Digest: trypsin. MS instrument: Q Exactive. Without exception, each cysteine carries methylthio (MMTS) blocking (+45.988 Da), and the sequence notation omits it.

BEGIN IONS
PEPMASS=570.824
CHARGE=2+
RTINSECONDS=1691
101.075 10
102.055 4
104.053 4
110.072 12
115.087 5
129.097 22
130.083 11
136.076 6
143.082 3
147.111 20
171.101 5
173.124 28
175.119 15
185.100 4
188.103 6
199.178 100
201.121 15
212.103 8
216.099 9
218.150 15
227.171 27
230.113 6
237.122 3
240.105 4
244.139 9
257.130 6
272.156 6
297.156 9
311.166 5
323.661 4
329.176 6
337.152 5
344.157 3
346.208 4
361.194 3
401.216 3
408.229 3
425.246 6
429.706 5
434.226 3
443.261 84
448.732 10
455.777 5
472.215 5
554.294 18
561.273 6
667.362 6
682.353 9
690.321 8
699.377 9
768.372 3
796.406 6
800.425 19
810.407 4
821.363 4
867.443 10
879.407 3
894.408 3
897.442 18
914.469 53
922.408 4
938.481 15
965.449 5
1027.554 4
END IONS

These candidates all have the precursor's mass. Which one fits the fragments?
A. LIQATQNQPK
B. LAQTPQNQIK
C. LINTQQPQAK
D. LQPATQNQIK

Result: C, LINTQQPQAK. Matched ions (b and y): 3 for A, 2 for B, 8 for C and 2 for D.

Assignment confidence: 0.99
Annotated peaks: y1 +K (147.111) | y2 +A (218.150) | y3 +Q (346.208) | y4 +P (443.261) | y6 +QQ (699.377) | y7 +T (800.425) | y8 +N (914.469) | y9 +I (1027.554) | y2-NH3 (201.121) | y5-NH3 (554.294) | y6-NH3 (682.353) | y8-NH3 (897.442) | y8-H2O++ (448.732) | a2 (199.178) | internal NT-CO (188.103) | internal TQ-H2O (212.103) | internal NT (216.099) | internal TQ (230.113) | internal PQA (297.156) | internal NTQ (344.157) | internal NTQQ (472.215)